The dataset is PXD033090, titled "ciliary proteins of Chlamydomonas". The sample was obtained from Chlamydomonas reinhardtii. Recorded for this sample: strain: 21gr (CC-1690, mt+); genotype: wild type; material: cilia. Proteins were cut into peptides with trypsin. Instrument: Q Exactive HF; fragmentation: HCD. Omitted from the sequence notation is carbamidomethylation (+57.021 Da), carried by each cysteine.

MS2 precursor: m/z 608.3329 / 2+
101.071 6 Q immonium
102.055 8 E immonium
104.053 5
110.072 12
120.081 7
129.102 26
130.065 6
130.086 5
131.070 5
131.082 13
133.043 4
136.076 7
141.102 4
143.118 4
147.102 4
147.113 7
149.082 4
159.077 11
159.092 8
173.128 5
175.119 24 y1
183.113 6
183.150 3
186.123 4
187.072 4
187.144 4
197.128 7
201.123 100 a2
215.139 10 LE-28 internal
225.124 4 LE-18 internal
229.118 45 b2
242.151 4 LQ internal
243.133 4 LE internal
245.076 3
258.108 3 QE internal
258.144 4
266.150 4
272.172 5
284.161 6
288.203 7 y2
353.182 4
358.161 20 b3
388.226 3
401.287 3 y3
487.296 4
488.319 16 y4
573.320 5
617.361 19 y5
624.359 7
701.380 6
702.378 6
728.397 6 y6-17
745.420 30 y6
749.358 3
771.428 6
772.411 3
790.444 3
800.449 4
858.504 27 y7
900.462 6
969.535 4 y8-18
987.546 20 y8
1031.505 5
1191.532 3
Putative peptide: DLELQESLIR (99%)
Elemental formula: C52H90N14O19
Calculated monoisotopic mass: 1214.6507 Da
Mass error: +0.5 ppm
Share of listed intensity explained: 59%
Cleavages seen: 8 of 9
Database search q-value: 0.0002
Protein: Cilia- and flagella-associated protein 73 (FAP73, M1V4Y8)
Protein's organism: Chlamydomonas reinhardtii